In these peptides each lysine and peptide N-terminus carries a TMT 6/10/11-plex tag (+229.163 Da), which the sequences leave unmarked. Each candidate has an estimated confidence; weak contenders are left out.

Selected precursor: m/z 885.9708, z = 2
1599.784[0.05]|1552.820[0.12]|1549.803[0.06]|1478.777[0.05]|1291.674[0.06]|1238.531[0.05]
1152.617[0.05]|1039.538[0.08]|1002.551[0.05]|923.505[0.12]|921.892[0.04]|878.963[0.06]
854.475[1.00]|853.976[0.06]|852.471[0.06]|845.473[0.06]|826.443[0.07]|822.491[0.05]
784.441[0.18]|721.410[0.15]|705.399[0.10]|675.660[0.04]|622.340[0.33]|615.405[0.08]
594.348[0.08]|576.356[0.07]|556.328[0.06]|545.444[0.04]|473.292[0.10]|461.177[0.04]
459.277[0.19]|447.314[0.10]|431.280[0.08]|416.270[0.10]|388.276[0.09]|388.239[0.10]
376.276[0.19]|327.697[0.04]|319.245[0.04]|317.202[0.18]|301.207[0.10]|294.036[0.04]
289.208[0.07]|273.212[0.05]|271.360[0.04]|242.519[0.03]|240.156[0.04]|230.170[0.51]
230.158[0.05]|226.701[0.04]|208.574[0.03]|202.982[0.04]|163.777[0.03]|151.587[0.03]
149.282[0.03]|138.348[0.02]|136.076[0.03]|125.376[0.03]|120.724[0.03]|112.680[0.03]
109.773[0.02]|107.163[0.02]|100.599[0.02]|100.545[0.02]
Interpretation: SVGM[Oxidation]IDAFEEAK
Certainty: 0.99
Other candidates: nothing close
Monoisotopic mass: 1769.9275 Da
Intensity explained: 36%
Bonds covered: 9 of 11
Taxon: Canis lupus
Assignments:
m/z 230.17: intact tag
m/z 376.28: y1
m/z 317.20: b1
m/z 784.44: b6-CH4SO
m/z 923.51: y6
m/z 705.40: y4
m/z 447.31: y2
m/z 416.27: b2
m/z 473.29: b3
m/z 388.28: a2
m/z 576.36: y3
m/z 289.21: a1
m/z 853.98: precursor-CH4SO²⁺
m/z 852.47: y5
m/z 556.33: b4-CH4SO
m/z 1291.67: y10-CH4SO
m/z 1002.55: b8-CH4SO

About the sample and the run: Sample organism: Canis lupus familiaris. Sample conditions: strain: MDCK-II. enzyme=trypsin. The mass spectrometer was Orbitrap Fusion Lumos.